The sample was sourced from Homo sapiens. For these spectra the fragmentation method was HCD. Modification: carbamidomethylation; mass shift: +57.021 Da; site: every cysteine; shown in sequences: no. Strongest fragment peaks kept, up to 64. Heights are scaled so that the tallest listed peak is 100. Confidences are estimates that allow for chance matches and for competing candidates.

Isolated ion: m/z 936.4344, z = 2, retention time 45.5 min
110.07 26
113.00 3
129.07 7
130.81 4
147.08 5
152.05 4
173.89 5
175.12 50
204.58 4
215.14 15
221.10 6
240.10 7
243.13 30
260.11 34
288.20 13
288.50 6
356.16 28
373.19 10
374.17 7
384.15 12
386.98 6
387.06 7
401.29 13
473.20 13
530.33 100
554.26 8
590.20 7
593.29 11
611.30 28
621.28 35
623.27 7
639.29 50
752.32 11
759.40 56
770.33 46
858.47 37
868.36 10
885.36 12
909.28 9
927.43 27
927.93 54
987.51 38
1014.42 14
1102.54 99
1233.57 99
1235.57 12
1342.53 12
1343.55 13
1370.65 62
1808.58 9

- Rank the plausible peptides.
  ELMQHMDEVNDELIR (confident)

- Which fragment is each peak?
  m/z 175.12: y1
m/z 288.20: y2
m/z 401.29: y3
m/z 530.33: y4
m/z 759.40: y6
m/z 858.47: y7
m/z 987.51: y8
m/z 1102.54: y9
m/z 1233.57: y10
m/z 1370.65: y11
m/z 243.13: b2
m/z 374.17: b3
m/z 639.29: b5
m/z 770.33: b6
m/z 885.36: b7
m/z 1342.53: b11
m/z 356.16: b3-18
m/z 621.28: b5-18
m/z 752.32: b6-18
m/z 215.14: a2
m/z 611.30: a5
m/z 927.43: prec-18^2
m/z 927.93: prec-17^2
m/z 260.11: MQ internal
m/z 373.19: LMQ internal
m/z 110.07: H immonium